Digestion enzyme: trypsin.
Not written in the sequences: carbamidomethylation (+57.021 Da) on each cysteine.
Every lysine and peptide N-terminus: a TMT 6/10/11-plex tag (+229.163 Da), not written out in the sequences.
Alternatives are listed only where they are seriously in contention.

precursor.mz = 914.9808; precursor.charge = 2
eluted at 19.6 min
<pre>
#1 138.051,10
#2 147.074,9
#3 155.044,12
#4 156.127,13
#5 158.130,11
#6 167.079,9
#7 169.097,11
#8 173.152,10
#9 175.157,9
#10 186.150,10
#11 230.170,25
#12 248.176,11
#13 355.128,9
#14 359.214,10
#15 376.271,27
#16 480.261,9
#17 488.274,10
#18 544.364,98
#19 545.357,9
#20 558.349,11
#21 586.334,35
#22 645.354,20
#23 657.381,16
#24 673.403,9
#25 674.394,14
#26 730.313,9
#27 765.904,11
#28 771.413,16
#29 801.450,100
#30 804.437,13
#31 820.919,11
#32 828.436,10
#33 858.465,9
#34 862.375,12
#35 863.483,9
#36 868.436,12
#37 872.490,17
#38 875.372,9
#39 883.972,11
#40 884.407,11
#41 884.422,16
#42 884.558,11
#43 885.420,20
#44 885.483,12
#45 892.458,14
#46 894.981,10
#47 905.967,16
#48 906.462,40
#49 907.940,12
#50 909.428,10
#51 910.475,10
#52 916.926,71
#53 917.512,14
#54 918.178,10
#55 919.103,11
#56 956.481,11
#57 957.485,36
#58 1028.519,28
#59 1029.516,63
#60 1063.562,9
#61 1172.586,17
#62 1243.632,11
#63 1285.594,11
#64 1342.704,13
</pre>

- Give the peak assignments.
  - 376.271: y1 +K
- 544.364: y3 +PA
- 801.450: y5 +PC
- 872.490: y6 +A
- 1172.586: y9 +NGE
- 1243.632: y10 +A
- 1342.704: y11 +V
- 359.214: b1 +E
- 586.334: b4 +GAV
- 657.381: b5 +A
- 771.413: b6 +N
- 828.436: b7 +G
- 957.485: b8 +E
- 1028.519: b9 +A
- 1285.594: b11 +PC
- 905.967: parent-H2O++
- 906.462: parent-NH3++
- 169.097: internal AP
- 230.170: tag ion

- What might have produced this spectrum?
  EGAVANGEAPCPAK
Posterior probability: 99%
Close rivals: none

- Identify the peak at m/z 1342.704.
  Ion: y11. m/z: 1342.704. Corresponds to the last 11 residues (VANGEAPCPAK), charge 1+.

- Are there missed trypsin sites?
  No, none.

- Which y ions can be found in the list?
  y1, y3, y5, y6, y9, y10 and y11.